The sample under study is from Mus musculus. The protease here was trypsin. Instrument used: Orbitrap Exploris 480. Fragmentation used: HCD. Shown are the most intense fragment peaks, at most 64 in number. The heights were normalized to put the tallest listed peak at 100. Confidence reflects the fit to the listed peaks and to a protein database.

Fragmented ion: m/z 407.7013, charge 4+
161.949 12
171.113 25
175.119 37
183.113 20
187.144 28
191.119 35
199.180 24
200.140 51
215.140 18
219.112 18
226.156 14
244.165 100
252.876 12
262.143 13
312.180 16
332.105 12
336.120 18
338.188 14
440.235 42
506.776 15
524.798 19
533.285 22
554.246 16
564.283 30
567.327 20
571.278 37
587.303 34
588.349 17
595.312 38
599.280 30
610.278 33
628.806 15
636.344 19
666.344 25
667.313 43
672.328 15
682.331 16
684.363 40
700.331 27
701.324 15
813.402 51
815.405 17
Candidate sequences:
1. LGGGSEDAKEIMQHR (99%)
Formula: C66H110N22O24S
Calculated mass: 1626.7784 Da
Bonds covered: 11 of 14
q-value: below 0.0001
Protein: RAC-alpha serine/threonine-protein kinase (Akt1, P31750)
Protein's organism: Mus musculus
Precursor neutral mass: 1626.776 Da
Order not fixed by the main ion series: L1-G2, A8-K9
Identified fragments:
ion	m/z
y1	175.12
y2	312.18
y3	440.24
y4	571.28
y5	684.36
y6	813.40
y8^2+	506.78
y8^3+	338.19
y9^2+	564.28
y10^2+	628.81
y11^2+	672.33
b2	171.11
b9	815.41
y4-NH3	554.25
a3	200.14